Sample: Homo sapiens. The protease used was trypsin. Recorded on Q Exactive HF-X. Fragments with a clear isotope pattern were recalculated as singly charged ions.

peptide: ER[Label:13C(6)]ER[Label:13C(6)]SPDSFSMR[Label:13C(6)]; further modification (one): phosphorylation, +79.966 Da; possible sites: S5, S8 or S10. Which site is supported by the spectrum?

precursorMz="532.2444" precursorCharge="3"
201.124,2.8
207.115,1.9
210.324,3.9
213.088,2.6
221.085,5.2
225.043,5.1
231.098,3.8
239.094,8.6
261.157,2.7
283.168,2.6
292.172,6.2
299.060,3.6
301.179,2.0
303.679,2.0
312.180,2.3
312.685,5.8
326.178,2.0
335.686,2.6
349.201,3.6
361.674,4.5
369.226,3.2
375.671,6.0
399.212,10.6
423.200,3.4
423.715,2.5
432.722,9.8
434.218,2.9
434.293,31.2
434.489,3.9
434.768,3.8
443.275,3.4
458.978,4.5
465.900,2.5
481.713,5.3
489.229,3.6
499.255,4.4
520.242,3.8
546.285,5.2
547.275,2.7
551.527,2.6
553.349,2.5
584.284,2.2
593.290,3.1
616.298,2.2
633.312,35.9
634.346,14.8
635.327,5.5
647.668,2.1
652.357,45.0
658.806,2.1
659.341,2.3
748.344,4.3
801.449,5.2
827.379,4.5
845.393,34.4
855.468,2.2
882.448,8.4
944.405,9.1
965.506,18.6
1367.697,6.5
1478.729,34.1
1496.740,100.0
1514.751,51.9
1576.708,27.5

The site is S5, and the peptide is written ER[Label:13C(6)]ER[Label:13C(6)]S[Phospho]PDSFSMR[Label:13C(6)]. Putting the modification on S5 matches b5²⁺ at 375.671, y5 at 633.312 and y7 at 845.393; putting it on S8 does not. Compatible with y3 at 399.212, y5 at 633.312 and y7 at 845.393: S5. Not compatible: S10.

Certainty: near certain
Ions assigned: 283.168 b4-H2O²⁺, 292.172 b2, 312.180 y2, 375.671 b5²⁺, 399.212 y3, 423.200 y7²⁺, 432.722 b7-H3PO4²⁺, 481.713 b7²⁺, 489.229 y11³⁺, 546.285 y4, 593.290 b10-H3PO4²⁺, 633.312 y5, 652.357 b5-H3PO4, 658.806 b11-H3PO4²⁺, 748.344 y6, 827.379 y7-H2O, 845.393 y7, 944.405 b7-H2O, 1367.697 y11-H3PO4